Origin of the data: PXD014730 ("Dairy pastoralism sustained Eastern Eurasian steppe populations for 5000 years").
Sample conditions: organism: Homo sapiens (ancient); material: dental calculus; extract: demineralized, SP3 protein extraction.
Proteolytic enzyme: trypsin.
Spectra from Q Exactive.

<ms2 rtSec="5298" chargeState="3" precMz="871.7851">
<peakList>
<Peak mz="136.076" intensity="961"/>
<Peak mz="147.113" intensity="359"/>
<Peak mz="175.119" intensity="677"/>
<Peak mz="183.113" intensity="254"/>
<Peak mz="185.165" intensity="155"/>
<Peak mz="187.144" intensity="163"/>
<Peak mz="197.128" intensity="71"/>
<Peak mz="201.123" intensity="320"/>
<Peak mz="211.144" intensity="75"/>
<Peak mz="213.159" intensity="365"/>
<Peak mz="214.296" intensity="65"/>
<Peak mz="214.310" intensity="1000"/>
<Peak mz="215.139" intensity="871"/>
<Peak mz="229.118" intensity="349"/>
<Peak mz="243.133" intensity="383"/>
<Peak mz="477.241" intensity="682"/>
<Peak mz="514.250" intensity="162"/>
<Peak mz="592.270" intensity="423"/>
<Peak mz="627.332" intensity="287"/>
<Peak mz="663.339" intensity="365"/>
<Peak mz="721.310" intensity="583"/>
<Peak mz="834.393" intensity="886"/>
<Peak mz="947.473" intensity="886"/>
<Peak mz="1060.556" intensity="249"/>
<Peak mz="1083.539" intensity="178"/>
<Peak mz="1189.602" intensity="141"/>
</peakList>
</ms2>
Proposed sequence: EILDSRGNPTLEVEILLEDGSSAR (0.90)
Modifications: none | Molecular formula: C110H185N31O42 | Calculated mass: 2612.3293 Da | Precursor error: +1.6 ppm | Share of listed intensity explained: 64% | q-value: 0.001 | Precursor neutral mass: 2612.333 Da | Residues the ladder does not order: E1-I2, L3-T10, L11-E12, G20-A23
Peak annotations: y1 (175.12) | y5 (477.24) | y6 (592.27) | y7 (721.31) | y8 (834.39) | y9 (947.47) | y10 (1060.56) | y11 (1189.60) | b2 (243.13) | b10 (1083.54) | b12 2+ (663.34) | a2 (215.14) | int(LD-CO) (201.12) | int(LD) (229.12)